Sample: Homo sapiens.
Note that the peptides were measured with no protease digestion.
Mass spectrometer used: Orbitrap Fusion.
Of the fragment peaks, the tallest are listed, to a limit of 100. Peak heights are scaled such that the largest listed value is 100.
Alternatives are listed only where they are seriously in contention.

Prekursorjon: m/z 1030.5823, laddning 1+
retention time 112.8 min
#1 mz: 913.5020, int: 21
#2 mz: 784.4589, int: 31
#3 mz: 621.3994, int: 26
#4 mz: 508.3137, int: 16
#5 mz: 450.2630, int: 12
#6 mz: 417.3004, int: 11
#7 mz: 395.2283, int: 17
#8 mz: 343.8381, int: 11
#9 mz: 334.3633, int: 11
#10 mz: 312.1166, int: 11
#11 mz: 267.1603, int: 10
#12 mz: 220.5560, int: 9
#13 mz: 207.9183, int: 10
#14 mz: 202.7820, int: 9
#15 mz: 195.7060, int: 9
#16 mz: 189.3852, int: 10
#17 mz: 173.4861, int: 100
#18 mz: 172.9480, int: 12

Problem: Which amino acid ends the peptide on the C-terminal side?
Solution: V, valine.

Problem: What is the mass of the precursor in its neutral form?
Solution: (m/z − 1.00728) × 1 = 1029.575 Da.

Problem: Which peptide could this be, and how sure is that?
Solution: [-17.0265]-QLLGILYEV, probability 0.99

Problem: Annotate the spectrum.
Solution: 395.2283 b4 | 508.3137 b5 | 621.3994 b6 | 784.4589 b7 | 913.5020 b8

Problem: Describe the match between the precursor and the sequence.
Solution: The theoretical value, m/z 1030.5819, yields a relative error of +0.4 ppm.

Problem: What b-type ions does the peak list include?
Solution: b4, b5, b6, b7 and b8.

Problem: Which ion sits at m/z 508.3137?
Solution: Ion b5 is the peak at m/z 508.3137: the first 5 residues (QLLGI), charge 1+.